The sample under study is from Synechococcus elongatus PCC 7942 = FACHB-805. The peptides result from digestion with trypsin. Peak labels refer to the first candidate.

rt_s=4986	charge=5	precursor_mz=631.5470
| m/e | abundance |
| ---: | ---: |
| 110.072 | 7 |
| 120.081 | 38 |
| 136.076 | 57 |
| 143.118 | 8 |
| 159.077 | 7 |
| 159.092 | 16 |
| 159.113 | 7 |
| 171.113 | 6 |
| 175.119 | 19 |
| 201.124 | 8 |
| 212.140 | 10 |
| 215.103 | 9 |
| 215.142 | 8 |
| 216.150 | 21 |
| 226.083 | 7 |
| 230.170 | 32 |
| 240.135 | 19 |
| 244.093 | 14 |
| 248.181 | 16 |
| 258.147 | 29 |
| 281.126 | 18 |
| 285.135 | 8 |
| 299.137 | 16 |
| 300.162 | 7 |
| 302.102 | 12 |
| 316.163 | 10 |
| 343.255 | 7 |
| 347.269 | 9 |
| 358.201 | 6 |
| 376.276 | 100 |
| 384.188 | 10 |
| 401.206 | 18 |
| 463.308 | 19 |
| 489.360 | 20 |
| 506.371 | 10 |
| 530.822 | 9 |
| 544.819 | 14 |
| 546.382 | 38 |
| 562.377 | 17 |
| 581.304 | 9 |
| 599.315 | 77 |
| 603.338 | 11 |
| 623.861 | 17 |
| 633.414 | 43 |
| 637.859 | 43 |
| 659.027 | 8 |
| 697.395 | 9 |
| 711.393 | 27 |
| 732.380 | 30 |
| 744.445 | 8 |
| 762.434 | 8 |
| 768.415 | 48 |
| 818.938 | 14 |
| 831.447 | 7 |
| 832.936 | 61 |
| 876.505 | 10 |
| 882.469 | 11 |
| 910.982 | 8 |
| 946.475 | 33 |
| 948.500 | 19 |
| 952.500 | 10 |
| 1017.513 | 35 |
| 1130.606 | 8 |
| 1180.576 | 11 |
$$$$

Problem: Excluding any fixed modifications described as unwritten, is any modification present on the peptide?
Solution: Yes. To be listed: a TMT 6/10/11-plex tag on the N-terminus and a TMT 6/10/11-plex tag on K24.

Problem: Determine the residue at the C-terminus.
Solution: K, that is, lysine.

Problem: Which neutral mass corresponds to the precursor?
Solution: The neutral mass is 3152.699 Da, from (m/z − 1.00728) × 5.

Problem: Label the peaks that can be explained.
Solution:
376.276,y1
489.360,y2
546.382,y3
633.414,y4
876.505,y6
343.255,b1
544.819,b7^2+
637.859,b8^2+
711.393,b9^2+
768.415,b10^2+
832.936,b11^2+
882.469,b12^2+
910.982,b13^2+
744.445,y5-NH3
952.500,b14-H2O^2+
1130.606,b18-H2O^2+
143.118,internal VA-CO
159.077,internal GT
171.113,internal VA
201.124,internal TV
215.103,internal VD
226.083,internal NE-H2O
240.135,internal VGT-H2O
244.093,internal NE
258.147,internal VGT
120.081,immonium F
136.076,immonium Y
159.092,immonium W
230.170,whole tag

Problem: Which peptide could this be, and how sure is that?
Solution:
* [+229.1629]-ILRPESYWFNEVGTVASVDQSGIK[+229.1629], 99%
Further peaks fit a co-eluting peptide: [+229.1629]-LMEEVDAYIPTPER, charge 3, m/z 631.33; its peaks: y1 175.119, y5 599.315, b3 603.338, b4 732.380, b5 831.447, b6 946.475, b7 1017.513, b8 1180.576